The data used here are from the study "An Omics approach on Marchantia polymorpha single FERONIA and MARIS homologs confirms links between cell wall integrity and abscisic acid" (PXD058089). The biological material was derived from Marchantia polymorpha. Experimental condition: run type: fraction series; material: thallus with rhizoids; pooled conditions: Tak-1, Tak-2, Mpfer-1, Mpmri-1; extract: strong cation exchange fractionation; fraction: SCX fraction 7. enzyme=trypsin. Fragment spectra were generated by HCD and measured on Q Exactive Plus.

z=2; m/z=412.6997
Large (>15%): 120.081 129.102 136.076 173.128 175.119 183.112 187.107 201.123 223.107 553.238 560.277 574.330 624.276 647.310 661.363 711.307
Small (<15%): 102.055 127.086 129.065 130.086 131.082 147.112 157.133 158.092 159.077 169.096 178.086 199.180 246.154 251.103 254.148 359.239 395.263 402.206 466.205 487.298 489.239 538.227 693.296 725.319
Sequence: ISASGM[Oxidation]SR
Estimated confidence: 0.99
Formula: C31H57N11O13S
Error: -1.2 ppm
Backbone bonds with an ion: 5 of 7
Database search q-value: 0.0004
Observed mass: 823.385 Da
Assigned peaks:
y1-NH3	158.09
a2	173.13
y1	175.12
b2-H2O	183.11
b2	201.12
b3-H2O	254.15
y4-CH4SO	402.21
y4	466.21
y5-CH4SO	489.24
y5	553.24
y6-CH4SO	560.28
y6	624.28
y7-CH4SO	647.31
y7-H2O	693.30
y7	711.31